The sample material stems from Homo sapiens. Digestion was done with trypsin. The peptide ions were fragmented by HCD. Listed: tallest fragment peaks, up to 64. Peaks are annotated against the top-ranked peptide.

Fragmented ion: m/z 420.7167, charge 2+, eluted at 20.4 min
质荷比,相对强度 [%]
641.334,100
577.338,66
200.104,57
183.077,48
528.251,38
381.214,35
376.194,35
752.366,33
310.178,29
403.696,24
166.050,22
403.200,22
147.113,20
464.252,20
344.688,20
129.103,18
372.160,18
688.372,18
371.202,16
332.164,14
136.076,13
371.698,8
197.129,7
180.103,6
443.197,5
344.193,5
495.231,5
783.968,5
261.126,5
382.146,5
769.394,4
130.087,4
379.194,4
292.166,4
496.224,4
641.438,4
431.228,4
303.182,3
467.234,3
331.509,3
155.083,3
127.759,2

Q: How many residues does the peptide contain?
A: Peptide length = 7 residues.

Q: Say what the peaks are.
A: y1-H2O = 129.103 | y1-NH3 = 130.087 | Y immonium = 136.076 | y1 = 147.113 | b2-NH3 = 183.077 | b2 = 200.104 | internal-IM(ox) = 261.126 | y2-H2O = 292.166 | y2 = 310.178 | internal-IM(ox)A = 332.164 | y3 = 381.214 | internal-M(ox)AY = 382.146 | b4-NH3 = 443.197 | y4-CH4SO = 464.252 | internal-IM(ox)AY = 495.231 | y4 = 528.251 | y5-CH4SO = 577.338 | y5 = 641.334 | y6-NH3 = 752.366 | y6 = 769.394

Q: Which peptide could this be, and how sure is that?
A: AQIM(ox)AYK
Assignment confidence: confident, 99%

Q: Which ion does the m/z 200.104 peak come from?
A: m/z 200.104 is labelled b2, which refers to the first 2 residues (AQ), charge 1+.

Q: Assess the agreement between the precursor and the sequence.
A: A theoretical m/z of 420.7178 puts the error at -2.7 ppm.

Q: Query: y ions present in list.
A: y1, y2, y3, y4, y5 and y6.